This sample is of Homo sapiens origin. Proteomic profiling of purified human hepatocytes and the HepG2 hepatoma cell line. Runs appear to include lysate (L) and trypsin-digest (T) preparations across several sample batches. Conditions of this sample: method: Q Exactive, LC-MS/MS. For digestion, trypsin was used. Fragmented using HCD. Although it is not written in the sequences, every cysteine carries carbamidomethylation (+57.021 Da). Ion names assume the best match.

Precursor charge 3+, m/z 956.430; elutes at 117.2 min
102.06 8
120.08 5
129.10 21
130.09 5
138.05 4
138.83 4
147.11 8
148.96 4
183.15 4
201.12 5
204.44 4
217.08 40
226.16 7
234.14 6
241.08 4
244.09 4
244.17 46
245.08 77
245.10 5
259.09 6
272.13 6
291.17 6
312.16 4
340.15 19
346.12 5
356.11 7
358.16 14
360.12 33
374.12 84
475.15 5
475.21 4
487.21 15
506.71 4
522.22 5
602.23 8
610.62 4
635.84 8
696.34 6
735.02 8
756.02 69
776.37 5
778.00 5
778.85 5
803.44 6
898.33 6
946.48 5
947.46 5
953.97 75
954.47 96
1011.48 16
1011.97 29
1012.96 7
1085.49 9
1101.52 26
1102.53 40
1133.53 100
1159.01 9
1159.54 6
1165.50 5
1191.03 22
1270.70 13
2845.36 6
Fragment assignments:
147.11: y1 +K
244.17: y2 +P
1270.70: y12
635.84: y12++
953.97: y18++
1011.48: y19++ +D
1133.53: y21++ +PM[Oxidation]
1191.03: y22++ +D
245.08: b2 +DE
374.12: b3 +E
487.21: b4 +L
602.23: b5 +D
129.10: y1-H2O
130.09: y1-NH3
226.16: y2-H2O
1101.52: y21-CH4SO++
356.11: b3-H2O
217.08: a2
346.12: a3
241.08: int EE-H2O
245.10: int PM[Oxidation]
259.09: int EE
340.15: int ELD-H2O
358.16: int ELD
360.12: int DPM[Oxidation]
475.15: int DPM[Oxidation]D
522.22: int PSSYS
102.06: Imm-E
954.47: y18++ 13C
1011.97: y19++ 13C
Interpretation: DEELDPM[Oxidation]DPSSYSDAPRGTWSTGLPK
Est. probability: 90%
Could also be: none
Calculated mass: 2866.2603 Da; Intensity explained: 75%; Bonds covered: 9 of 25; Precursor neutral mass: 2866.268 Da; Order not shown by the fragments: D1-E2, P6-M7, P9-D14, A15-L24